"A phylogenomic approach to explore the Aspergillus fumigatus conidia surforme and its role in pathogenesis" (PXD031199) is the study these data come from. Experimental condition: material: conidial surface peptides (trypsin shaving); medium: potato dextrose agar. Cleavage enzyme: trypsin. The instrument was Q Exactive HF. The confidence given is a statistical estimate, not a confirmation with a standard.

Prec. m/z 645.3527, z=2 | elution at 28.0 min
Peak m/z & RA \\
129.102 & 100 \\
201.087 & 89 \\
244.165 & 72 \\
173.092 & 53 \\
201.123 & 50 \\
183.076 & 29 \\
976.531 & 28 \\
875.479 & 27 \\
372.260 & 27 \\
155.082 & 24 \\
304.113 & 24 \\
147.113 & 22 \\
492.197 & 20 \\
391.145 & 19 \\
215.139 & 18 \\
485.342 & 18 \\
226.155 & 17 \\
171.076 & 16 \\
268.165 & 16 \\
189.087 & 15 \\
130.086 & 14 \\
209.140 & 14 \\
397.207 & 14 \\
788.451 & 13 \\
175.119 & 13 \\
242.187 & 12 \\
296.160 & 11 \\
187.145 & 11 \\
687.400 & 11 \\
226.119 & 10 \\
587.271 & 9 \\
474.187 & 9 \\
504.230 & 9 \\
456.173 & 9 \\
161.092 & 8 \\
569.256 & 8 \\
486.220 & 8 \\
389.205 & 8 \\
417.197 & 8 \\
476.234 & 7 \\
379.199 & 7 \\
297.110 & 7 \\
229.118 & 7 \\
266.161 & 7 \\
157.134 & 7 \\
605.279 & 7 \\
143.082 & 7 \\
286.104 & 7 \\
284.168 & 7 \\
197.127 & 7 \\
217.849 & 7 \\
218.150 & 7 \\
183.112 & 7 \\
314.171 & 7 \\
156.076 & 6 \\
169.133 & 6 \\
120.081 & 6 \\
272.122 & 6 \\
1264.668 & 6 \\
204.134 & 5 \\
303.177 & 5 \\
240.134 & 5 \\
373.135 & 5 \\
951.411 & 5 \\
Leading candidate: EAITSTSDIKPK
Est. probability: 99%
Modified residues: none
Elemental formula: C55H96N14O21
Precursor mass error: +2.6 ppm
Bond coverage: 9 of 11
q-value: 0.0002
Precursor neutral mass: 1288.691 Da
Identified fragments: 129.10 = y1-H2O | 201.09 = b2 | 244.17 = y2 | 173.09 = a2 | 201.12 = int. DI-CO | 183.08 = b2-H2O | 976.53 = y9 | 875.48 = y8 | 372.26 = y3 | 304.11 = int. TSD | 147.11 = y1 | 391.15 = int. STSD | 215.14 = int. IT | 485.34 = y4 | 226.16 = y2-H2O | 171.08 = int. TS-H2O | 189.09 = int. TS | 130.09 = y1-NH3 | 397.21 = b4-H2O | 788.45 = y7 | 242.19 = int. IK | 296.16 = b3-H2O | 187.15 = int. IT-CO | 687.40 = y6 | 161.09 = int. TS-CO | 417.20 = int. TSDI | 229.12 = int. DI | 286.10 = int. TSD-H2O | 197.13 = int. IT-H2O | 314.17 = b3